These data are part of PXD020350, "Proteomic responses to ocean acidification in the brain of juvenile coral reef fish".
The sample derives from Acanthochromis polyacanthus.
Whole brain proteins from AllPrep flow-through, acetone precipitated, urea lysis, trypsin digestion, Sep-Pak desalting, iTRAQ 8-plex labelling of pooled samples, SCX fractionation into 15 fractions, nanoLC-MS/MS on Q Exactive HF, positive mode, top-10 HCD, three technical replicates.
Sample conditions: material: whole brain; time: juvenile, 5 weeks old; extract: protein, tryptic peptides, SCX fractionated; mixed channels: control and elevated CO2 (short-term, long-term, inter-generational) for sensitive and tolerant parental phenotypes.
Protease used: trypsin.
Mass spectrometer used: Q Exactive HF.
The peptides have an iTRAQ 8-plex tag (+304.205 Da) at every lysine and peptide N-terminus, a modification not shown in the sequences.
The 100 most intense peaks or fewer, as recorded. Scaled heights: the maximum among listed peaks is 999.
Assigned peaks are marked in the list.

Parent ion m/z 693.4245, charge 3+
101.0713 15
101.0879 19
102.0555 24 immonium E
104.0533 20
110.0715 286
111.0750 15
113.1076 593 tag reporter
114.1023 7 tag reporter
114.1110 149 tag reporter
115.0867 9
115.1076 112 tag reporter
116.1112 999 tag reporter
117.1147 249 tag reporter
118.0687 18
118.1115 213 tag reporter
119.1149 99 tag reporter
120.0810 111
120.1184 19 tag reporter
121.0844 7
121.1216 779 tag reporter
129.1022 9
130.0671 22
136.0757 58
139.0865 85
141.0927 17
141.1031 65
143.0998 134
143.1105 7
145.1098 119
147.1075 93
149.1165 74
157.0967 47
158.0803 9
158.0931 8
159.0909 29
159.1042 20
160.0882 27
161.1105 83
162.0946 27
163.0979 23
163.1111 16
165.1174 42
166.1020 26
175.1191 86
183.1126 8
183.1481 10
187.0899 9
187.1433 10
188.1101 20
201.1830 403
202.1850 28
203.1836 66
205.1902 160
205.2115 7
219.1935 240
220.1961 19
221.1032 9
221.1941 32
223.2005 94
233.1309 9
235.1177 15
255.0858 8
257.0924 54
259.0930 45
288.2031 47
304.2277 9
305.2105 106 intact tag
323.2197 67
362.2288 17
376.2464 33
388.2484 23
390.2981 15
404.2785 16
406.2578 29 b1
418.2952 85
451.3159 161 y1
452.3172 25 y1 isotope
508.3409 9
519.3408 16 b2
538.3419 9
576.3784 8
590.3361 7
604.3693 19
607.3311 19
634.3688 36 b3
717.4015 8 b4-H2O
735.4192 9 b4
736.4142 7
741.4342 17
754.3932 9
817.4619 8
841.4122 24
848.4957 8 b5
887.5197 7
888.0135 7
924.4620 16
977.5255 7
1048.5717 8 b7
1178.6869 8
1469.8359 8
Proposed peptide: TLDTLEAFKK (0.90)
Modified residues: only the fixed ones
Calculated monoisotopic mass: 2077.2551 Da
Error: -1.7 ppm
Matched intensity: 52%
Bond coverage: 7 of 9
Measured neutral mass: 2077.252 Da
Order not shown by the fragments: E6-A7, F8-K9